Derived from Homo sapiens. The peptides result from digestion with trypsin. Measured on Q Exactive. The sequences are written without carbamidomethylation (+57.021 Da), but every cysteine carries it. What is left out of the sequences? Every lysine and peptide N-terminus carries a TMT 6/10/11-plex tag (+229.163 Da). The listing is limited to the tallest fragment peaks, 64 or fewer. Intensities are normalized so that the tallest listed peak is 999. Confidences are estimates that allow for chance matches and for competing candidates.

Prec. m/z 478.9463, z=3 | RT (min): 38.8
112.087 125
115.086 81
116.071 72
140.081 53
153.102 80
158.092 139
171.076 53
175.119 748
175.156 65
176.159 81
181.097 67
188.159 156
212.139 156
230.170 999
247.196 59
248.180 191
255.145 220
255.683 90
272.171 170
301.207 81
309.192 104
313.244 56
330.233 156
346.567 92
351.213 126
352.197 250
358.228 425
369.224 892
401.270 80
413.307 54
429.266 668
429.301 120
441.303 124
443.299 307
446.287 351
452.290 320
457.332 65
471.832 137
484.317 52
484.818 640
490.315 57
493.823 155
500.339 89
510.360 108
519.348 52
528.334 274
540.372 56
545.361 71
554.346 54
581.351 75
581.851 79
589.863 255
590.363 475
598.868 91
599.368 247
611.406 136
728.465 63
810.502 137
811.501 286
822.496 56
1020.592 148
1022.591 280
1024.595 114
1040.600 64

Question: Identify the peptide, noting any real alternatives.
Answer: QAVKT[+79.9663]PPR
Posterior probability: 0.99
Runners-up: -

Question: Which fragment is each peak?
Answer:
y1 175.119
y2 272.171
y3 369.224
b1 358.228
b2 429.266
b3 528.334
b4^2 443.299
y1-NH3 158.092
y2-NH3 255.145
y3-H2O 351.213
y3-NH3 352.197
y7-H3PO4^2 490.315
b5-H3PO4^2 484.818
a1 330.233
a2 401.270
a3 500.339
precursor-H3PO4^3 446.287
internal VK 457.332
imm R-NH3 112.087
tag ion 230.170

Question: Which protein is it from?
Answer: Bromodomain-containing protein 8 (BRD8, Q9H0E9), residues 171 to 178.

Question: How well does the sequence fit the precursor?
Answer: The calculated value is m/z 478.9460, and the resulting error is +0.6 ppm.

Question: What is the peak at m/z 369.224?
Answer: The identity of the m/z 369.224 peak is y3: the last 3 residues (PPR), charge 1+.

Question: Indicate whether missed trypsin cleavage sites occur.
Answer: 1, namely after K4.